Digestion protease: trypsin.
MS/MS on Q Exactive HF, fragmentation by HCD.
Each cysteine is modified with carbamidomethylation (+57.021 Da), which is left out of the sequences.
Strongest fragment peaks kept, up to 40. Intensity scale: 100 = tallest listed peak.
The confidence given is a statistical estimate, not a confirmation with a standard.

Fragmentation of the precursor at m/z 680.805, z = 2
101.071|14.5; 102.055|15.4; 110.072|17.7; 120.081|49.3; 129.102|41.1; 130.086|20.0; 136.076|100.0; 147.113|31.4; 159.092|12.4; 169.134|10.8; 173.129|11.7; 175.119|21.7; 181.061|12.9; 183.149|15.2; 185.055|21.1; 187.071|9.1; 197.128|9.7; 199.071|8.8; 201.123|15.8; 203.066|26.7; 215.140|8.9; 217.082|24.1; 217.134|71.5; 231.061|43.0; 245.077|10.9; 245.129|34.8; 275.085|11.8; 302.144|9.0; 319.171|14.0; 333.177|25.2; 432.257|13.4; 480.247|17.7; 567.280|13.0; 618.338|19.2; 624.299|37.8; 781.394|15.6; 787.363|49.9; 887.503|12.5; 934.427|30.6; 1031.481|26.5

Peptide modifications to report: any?
Negative.

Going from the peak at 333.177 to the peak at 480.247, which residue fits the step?
It works out to 147.070, which fits phenylalanine (F) (residue mass 147.068).

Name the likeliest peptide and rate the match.
DDVPFYGSFGEK
Certainty: high

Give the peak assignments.
102.055 = imm(E) | 120.081 = imm(F) | 129.102 = y1-18 | 130.086 = y1-17 | 136.076 = imm(Y) | 147.113 = y1 | 169.134 = internal-VP-28 | 187.071 = internal-GE | 197.128 = internal-VP | 203.066 = a2 | 217.134 = internal-PF-28 | 231.061 = b2 | 245.129 = internal-PF | 333.177 = y3 | 480.247 = y4 | 567.280 = y5 | 624.299 = y6 | 787.363 = y7 | 934.427 = y8 | 1031.481 = y9

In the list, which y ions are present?
y1, y3, y4, y5, y6, y7, y8 and y9.

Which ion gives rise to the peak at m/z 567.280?
m/z 567.280 is labelled y5, which refers to the last 5 residues (SFGEK), charge 1+.

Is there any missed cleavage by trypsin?
None.